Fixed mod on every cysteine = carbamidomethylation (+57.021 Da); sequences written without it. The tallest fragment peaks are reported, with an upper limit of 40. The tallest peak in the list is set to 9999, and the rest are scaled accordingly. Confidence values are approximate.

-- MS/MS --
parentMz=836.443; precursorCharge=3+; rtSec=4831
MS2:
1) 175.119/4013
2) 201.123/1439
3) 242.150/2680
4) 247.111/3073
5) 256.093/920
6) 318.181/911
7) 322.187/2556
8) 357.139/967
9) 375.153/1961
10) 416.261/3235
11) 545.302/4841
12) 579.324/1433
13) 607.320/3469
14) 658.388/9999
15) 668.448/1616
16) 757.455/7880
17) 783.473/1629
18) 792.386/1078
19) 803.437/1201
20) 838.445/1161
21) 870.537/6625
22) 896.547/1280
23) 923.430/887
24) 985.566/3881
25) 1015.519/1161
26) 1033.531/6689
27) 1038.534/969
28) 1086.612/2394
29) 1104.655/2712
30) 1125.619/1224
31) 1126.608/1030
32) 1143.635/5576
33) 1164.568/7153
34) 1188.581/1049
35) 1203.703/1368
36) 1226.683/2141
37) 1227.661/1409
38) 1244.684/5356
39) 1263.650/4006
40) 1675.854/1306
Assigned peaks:
  175.119 y1
  416.261 y3
  545.302 y4
  658.388 y5
  757.455 y6
  870.537 y7
  985.566 y8
  1086.612 y9
  1143.635 y10
  1244.684 y11
  242.150 b2
  607.320 b5
  803.437 b7
  1033.531 b9
  1164.568 b10
  1125.619 y10-H2O
  1126.608 y10-NH3
  1226.683 y11-H2O
  1227.661 y11-NH3
  1015.519 b9-H2O
  579.324 a5
  201.123 VT internal
  375.153 TGTD internal
Ranking:
* LQVEHPVTEMVTGTDLVLEQIR	99%
PTMs: none
Chemical formula: C109H183N29O36S
Theoretical neutral mass: 2506.3101 Da
Explained intensity: 76%
Bonds covered: 15 of 21
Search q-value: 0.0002
Precursor neutral mass: 2506.307 Da
Residues whose order the peaks leave open: L1-Q2, V3-H5, P6-V7, T8-E9, Q20-I21

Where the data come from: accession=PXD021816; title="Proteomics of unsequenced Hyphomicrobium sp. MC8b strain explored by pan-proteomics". The analysed material came from Hyphomicrobium sp. MC8b. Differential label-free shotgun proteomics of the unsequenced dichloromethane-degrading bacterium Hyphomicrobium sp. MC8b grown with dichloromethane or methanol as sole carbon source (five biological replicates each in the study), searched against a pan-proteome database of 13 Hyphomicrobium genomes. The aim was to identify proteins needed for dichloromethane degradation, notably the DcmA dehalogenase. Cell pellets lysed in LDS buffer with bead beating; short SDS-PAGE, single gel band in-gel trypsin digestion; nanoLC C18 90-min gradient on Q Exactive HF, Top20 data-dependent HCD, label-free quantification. Sample details: strain: MC8b; material: cells; medium: mineral minimal medium; time: exponential phase; genome: PRJEB40967. The peptides come from proteins digested with trypsin. The peptides were measured on Q Exactive HF.